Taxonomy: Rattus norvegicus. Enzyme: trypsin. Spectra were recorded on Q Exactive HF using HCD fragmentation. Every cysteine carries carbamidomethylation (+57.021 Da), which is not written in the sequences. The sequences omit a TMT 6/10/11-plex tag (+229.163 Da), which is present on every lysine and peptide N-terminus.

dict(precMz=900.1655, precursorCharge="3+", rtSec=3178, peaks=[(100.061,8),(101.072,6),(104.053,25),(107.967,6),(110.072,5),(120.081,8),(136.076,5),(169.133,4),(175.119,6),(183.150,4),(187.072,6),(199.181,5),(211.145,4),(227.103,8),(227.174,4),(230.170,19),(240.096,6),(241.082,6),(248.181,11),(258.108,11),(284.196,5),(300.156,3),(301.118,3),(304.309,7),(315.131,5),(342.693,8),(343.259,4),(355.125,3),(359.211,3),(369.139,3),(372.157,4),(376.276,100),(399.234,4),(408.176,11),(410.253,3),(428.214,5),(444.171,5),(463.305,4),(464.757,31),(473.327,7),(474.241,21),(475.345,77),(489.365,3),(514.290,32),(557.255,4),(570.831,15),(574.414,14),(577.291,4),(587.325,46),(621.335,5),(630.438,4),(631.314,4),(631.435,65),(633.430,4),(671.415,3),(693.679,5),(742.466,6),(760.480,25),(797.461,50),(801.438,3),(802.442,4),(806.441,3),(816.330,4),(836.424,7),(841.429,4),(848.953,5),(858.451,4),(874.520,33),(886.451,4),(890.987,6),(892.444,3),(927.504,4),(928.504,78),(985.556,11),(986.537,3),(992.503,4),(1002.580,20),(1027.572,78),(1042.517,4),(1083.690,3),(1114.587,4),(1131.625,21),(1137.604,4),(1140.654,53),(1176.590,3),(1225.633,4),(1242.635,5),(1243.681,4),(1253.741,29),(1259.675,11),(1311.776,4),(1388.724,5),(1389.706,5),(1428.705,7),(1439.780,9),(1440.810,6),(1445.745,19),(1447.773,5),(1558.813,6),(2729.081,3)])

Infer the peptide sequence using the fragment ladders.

The precursor at m/z 900.1655, charge 3+, has a neutral mass of 2697.475 Da.

Stepping through the y ions from the C-terminus, beginning from water plus a proton (19.018):
y1 376.276: +357.258 = K(+229.16)
y2 475.345: +99.069 = V
y3 574.414: +99.069 = V
y4 631.435: +57.021 = G
y5 760.480: +129.045 = E
y6 874.520: +114.040 = N
y7 1002.580: +128.060 = Q
y8 1131.625: +129.045 = E
y9 1259.675: +128.050 = Q
y10 1388.724: +129.049 = E
y11 1445.745: +57.021 = G
The whole peptide (MH+) lies 1252.74 above the last y ion, matching a stretch of undetermined residues

b series from the N-terminal end, starting value H+ (1.007):
b1 359.211: +358.204 = E with the terminal +229.16
b2 474.241: +115.030 = D
b3 587.325: +113.084 = L/I
b5 797.461: +210.136 = maybe L/I + P; order not shown
b6 928.504: +131.043 = M
b7 1027.572: +99.068 = V
b8 1140.654: +113.082 = L/I
b9 1253.741: +113.087 = L/I

Reading, N- to C-terminus: EDL<210.136>MVLLGEQEQNEGVVK (unresolved stretches are given as masses). Any L could be I.

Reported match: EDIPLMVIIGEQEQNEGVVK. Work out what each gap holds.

210.136: PL, 210.137 by calculation
Whole peptide: calculated 2697.466 Da, measured 2697.475.

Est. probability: 0.99
Explained peaks: Imm-Q = 101.072 | Imm-M = 104.053 | int(IP-CO) = 183.150 | int(GE) = 187.072 | int(II-CO) = 199.181 | int(IP) = 211.145 | int(II) = 227.174 | cleaved tag = 230.170 | int(EQ-H2O) = 240.096 | int(EQ) = 258.108 | int(IIG) = 284.196 | int(IGE) = 300.156 | int(GEQ) = 315.131 | b(1)+ = 359.211 | y(1)+ = 376.276 | int(IGEQ) = 428.214 | int(GEQE) = 444.171 | b(2)+ = 474.241 | y(2)+ = 475.345 | y(3)+ = 574.414 | b(3)+ = 587.325 | y(9)-H2O++ = 621.335 | y(4)+ = 631.435 | y(5)-H2O+ = 742.466 | y(5)+ = 760.480 | b(5)+ = 797.461 | y(6)+ = 874.520 | b(6)+ = 928.504 | y(7)-NH3+ = 985.556 | y(7)+ = 1002.580 | b(7)+ = 1027.572 | y(8)-NH3+ = 1114.587 | y(8)+ = 1131.625 | b(8)+ = 1140.654 | b(9)+ = 1253.741 | y(9)+ = 1259.675 | y(10)+ = 1388.724 | y(11)+ = 1445.745